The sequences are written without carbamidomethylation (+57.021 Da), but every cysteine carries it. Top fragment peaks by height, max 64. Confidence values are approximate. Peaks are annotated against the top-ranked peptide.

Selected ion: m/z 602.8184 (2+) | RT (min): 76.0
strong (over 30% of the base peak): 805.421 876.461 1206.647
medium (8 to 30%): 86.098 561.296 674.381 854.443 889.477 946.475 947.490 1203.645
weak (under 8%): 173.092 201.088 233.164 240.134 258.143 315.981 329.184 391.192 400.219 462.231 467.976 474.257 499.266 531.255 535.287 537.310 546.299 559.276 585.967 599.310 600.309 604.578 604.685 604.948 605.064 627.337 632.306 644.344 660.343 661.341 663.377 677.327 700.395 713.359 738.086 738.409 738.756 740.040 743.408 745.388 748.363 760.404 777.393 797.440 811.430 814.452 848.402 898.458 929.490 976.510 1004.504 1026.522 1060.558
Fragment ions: y3 +SER (391.192); y4 +A (462.231); y5 +V (561.296); y6 +L (674.381); y7 +M (805.421); y8 +A (876.461); y9 +A (947.490); y9²⁺ (474.257); b3 +GSL (258.143); b4 +A (329.184); b5 +A (400.219); b6 +M (531.255); b7 +L (644.344); b8 +V (743.408); b9 +A (814.452); y9-H2O (929.490); b3-H2O (240.134); imm L/I (86.098)
Proposed peptides:
1. GSLAAMLVASER [0.99]
Modifications: none | Calculated mass: 1203.6282 Da | Explained intensity: 40% | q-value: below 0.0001 | Stretches of unproven order: G1-L3, S10-R12

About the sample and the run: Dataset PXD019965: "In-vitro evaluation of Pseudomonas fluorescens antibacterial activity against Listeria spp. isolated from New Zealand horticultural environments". Sample: Pseudomonas fluorescens. Recorded for this sample: material: cells; medium: BHI broth; time: 24 h growth; extract: whole-cell lysate, tryptic digest. Peptides were generated by digestion with trypsin. For these measurements the instrument was TripleTOF 6600.